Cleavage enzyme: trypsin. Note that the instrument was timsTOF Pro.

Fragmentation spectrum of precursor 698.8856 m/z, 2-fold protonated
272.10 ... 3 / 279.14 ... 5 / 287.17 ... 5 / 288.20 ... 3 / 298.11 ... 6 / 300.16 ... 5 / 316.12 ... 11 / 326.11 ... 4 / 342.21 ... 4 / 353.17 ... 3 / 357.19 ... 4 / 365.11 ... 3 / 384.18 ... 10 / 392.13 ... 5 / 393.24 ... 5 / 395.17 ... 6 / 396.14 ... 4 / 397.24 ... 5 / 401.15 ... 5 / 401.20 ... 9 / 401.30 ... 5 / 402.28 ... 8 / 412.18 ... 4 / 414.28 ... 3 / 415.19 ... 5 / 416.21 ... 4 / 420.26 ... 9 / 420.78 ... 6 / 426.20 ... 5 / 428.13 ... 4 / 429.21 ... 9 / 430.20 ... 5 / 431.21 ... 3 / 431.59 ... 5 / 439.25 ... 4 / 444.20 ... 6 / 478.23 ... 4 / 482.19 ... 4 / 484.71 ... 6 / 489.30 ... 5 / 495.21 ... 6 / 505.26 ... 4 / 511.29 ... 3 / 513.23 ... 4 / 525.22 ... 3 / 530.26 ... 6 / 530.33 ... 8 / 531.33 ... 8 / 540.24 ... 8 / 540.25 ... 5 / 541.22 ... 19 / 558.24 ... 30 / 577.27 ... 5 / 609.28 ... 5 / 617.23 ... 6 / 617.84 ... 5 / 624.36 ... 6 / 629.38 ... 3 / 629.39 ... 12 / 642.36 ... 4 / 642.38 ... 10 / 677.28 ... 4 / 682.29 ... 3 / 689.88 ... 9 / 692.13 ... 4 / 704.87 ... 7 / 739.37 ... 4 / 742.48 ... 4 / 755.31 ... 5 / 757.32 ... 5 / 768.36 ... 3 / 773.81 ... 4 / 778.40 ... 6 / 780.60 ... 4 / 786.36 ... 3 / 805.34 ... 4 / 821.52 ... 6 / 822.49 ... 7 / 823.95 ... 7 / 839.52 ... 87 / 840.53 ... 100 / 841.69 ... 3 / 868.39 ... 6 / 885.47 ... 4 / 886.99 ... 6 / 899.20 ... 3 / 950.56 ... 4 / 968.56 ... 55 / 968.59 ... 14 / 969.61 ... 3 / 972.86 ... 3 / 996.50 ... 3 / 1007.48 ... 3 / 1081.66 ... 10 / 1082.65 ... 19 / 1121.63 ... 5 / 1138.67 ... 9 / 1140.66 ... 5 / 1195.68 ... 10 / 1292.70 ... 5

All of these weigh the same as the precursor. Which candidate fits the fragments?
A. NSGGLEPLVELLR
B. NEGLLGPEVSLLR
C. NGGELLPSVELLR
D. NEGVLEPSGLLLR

A: NSGGLEPLVELLR.

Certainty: confident
Fragment assignments: y2 288.20, b4-H2O 298.11, internal GLE 300.16, b4 316.12, b5-NH3 412.18, y7++ 420.26, b5 429.21, internal EPLV 439.25, y4 530.33, b6-H2O 540.24, b6-NH3 541.22, b6 558.24, y5 629.39, parent-H2O++ 689.88, y6 742.48, y7-H2O 821.52, y7-NH3 822.49, y7 839.52, y8-H2O 950.56, y8 968.56, b10 996.50, y9 1081.66, y10-NH3 1121.63, y10 1138.67, y11 1195.68